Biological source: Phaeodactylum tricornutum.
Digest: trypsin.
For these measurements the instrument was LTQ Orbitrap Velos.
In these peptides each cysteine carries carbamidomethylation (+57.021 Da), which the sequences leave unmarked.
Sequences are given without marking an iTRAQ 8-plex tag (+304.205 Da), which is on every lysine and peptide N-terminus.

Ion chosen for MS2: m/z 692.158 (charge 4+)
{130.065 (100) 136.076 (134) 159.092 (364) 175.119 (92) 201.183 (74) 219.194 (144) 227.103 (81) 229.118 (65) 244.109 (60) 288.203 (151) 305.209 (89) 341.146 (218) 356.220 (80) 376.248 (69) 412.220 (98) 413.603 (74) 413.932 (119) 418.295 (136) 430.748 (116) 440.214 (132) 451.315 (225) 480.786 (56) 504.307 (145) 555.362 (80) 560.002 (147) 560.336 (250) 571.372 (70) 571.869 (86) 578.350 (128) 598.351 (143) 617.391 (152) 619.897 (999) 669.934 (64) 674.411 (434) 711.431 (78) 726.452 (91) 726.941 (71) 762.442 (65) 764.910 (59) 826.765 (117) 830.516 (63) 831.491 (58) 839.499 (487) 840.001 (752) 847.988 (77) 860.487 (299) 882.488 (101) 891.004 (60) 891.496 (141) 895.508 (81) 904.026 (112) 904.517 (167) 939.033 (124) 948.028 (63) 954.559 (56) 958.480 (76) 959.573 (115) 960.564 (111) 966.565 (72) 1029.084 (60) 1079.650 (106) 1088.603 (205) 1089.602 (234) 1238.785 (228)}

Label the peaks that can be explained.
{"159.092": "imm. W", "175.119": "y1", "227.103": "EP internal", "229.118": "VE internal", "244.109": "GW internal", "288.203": "y2", "341.146": "PEN internal", "376.248": "b1", "413.603": "y9³⁺", "440.214": "PENV internal", "504.307": "b2", "555.362": "y5", "560.002": "y13³⁺", "560.336": "y13³⁺ isotope", "571.372": "y8²⁺", "571.869": "y8²⁺ isotope", "617.391": "b3", "619.897": "y9²⁺", "674.411": "b4", "726.452": "y11²⁺", "839.499": "y13²⁺", "840.001": "y13²⁺ isotope", "860.487": "b5", "895.508": "y14-NH3²⁺", "904.026": "y14²⁺", "1088.603": "b7", "1089.602": "b7 isotope", "1238.785": "y9"}

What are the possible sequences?
1. AQIGWVEPENVPPGKPGLLR [99%]